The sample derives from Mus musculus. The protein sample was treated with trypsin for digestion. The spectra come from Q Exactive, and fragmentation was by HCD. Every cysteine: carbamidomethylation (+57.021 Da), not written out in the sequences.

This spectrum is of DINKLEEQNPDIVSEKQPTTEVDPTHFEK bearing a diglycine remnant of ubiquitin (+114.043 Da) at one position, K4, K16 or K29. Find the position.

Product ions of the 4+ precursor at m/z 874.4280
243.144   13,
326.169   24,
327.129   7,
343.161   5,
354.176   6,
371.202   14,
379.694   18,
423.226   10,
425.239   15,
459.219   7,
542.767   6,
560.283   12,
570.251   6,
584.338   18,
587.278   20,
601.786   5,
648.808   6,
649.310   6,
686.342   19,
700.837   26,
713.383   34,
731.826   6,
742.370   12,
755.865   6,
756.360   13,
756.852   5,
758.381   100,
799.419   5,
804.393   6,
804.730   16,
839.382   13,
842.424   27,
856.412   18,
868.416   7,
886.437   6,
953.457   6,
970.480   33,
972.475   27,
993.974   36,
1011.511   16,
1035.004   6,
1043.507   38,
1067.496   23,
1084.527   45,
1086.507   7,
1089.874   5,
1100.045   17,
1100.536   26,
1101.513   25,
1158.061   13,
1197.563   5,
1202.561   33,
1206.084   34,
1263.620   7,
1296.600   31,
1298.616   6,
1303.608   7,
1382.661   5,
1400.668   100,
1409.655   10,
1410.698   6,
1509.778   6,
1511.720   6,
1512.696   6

The modification sits at K16, so the peptide is DINKLEEQNPDIVSEK(+114.04)QPTTEVDPTHFEK. The site that agrees with b(6) at 713.383, y(16)++ at 993.974 and y(17)++ at 1043.507 is K16 and not K4. The assignment to K16 agrees with y(6) at 758.381, y(10) at 1202.561 and y(12) at 1400.668, while the assignment to K29 does not.

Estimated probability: 0.99
Ions assigned: y(6) 758.381, y(12) 1400.668, b(9) 1084.527, y(17)++ 1043.507, y(16)++ 993.974, y(20)++ 1206.084, b(6) 713.383, y(10) 1202.561, b(8) 970.480, b(11) 1296.600, b(7) 842.424, y(8) 972.475, y(12)++ 700.837, y(9) 1101.513, internal PDI 326.169, b(9)-NH3 1067.496, internal SEK(+114.04)Q 587.278, y(6)++ 379.694, b(5) 584.338, y(18)++ 1100.045, internal PDIV 425.239, internal K(+114.04)Q 371.202, y(13)-NH3++ 756.360, internal NK 243.144, y(4) 560.283, y(3) 423.226, internal SEK(+114.04) 459.219, y(11) 1303.608, internal NPD 327.129, y(13)-H2O++ 755.865, b(9)++ 542.767, y(17)-NH3++ 1035.004, b(11)++ M+1 649.310, b(8)-NH3 953.457, y(20)+++ 804.393, b(11)++ 648.808, y(10)++ 601.786, y(12)-H2O 1382.661, b(3) 343.161, y(20)-NH3++ 1197.563